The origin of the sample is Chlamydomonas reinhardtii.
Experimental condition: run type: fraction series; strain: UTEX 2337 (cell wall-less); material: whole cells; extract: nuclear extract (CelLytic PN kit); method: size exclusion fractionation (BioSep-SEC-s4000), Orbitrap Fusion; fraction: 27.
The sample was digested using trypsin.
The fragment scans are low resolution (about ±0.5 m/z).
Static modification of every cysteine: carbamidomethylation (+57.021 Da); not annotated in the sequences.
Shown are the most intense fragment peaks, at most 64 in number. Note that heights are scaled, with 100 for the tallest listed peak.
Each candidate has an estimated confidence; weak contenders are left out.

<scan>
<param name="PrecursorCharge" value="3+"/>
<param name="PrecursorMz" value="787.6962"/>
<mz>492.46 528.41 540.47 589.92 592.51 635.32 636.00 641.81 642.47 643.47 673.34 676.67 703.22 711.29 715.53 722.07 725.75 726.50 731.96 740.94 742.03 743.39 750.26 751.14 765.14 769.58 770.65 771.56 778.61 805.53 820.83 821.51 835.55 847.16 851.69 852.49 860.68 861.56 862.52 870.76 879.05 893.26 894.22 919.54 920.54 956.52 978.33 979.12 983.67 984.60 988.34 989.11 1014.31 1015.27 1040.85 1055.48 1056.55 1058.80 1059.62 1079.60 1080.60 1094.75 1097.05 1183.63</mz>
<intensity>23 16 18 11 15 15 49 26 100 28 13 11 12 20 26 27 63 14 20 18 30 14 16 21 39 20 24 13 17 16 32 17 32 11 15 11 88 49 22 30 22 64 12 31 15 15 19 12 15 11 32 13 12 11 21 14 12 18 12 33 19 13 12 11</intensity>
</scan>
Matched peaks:
- 642.47: y6
- 919.54: y9
- 1079.60: y10
- 540.47: y10++
- 589.92: y11++
- 731.96: y14++
- 956.52: b8
- 1055.48: b9
- 1183.63: b10
- 592.51: b10++
- 641.81: b11++
- 722.07: b12++
- 860.68: b15++
- 1058.80: b19++
- 528.41: b9++ or y5-NH3
- 805.53: y7 or y15++
- 643.47: y6 isotope
- 920.54: y9 isotope
- 1080.60: y10 isotope
Match: HPCEDLFGVQVCGGYPDALAR - very strong, 99%
Formula: C102H153N29O32S2
Monoisotopic mass: 2360.0678 Da
Mass error: -0.4 ppm
Intensity explained: 35%
Protein match: tRNA-dihydrouridine(47) synthase [NAD(P)(+)] (CHLRE_04g229948v5, A0A2K3DUZ8)
Location: 483-503
Observed mass: 2360.067 Da